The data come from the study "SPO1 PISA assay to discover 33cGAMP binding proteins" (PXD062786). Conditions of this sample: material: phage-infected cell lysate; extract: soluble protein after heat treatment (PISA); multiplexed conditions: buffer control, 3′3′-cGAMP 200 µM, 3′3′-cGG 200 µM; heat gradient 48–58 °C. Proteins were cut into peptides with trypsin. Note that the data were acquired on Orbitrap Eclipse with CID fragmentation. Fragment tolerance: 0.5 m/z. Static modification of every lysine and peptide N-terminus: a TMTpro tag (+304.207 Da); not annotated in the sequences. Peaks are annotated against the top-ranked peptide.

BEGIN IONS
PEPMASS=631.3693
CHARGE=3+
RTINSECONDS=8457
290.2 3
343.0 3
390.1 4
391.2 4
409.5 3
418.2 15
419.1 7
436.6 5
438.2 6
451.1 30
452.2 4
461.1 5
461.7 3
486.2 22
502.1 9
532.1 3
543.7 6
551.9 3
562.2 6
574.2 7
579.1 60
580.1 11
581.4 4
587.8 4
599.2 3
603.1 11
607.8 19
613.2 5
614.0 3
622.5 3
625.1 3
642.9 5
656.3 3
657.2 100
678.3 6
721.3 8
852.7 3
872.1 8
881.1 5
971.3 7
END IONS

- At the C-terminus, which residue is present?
  Lysine [K].

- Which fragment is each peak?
  451.1: y1 | 579.1: y2 | 678.3: y3 | 461.1: y5++ | 418.2: b1 | 872.1: b5 | 436.6: b5++ | 971.3: b6 | 486.2: b6++ | 543.7: b7++ | 607.8: b8++ | 657.2: b9++ | 721.3: b10++ | 562.2: y2-NH3 | 390.1: a1 | 502.1: y6-NH3++ or y6-H2O++ | 452.2: y1 13C | 580.1: y2 13C

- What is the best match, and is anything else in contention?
  IPDEIVDQVQK
Confidence: 99%
Not ruled out: none in contention

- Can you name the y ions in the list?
  y1, y2, y3 and y5.